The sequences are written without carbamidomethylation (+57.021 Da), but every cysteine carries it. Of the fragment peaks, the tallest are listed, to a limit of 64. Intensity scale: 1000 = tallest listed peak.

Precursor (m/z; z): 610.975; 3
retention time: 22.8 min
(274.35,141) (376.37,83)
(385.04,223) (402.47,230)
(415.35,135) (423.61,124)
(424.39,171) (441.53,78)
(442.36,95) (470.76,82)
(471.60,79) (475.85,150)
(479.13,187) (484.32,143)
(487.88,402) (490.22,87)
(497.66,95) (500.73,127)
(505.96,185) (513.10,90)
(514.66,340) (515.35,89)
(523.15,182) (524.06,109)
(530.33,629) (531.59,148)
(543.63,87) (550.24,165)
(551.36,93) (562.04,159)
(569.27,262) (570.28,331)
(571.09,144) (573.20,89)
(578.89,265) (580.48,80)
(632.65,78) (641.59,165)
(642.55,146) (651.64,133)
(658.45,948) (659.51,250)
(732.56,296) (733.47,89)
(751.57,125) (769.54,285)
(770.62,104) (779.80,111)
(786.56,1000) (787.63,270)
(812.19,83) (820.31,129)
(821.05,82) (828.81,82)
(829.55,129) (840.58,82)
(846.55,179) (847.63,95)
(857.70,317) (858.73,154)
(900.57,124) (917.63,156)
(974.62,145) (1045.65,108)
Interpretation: KPSQQYNQAQQQQVR
Match confidence: 99%
PTMs: none; Formula: C76H123N27O26; Calculated mass: 1829.9133 Da; Intensity explained: 53%; Protein's organism: Drosophila melanogaster; Observed mass: 1829.903 Da
Labelled peaks: 274.35 = y2; 402.47 = y3; 441.53 = b4; 487.88 = b8^2+; 514.66 = b9-18^2+; 530.33 = y4; 651.64 = b11^2+; 658.45 = y5; 659.51 = y5 13C; 732.56 = b6; 733.47 = b6 13C; 769.54 = y6-17; 770.62 = y6-17 13C; 779.80 = b13^2+; 786.56 = y6; 787.63 = y6 13C; 846.55 = b7; 847.63 = b7 13C; 857.70 = y7; 858.73 = y7 13C; 974.62 = b8; 1045.65 = b9

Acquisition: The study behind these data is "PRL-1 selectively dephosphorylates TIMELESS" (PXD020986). Species sampled: Drosophila melanogaster. tagged TIM or PER with kinases, plus PRL-1 or PRL-1 dsRNA. The sample: strain: S2; material: cells, immunoprecipitated gel band. Proteins were subjected to digestion with trypsin. The instrument was LTQ Orbitrap Elite, and the fragmentation method was CID. Low-resolution MS/MS; allow 0.5 m/z on fragment masses.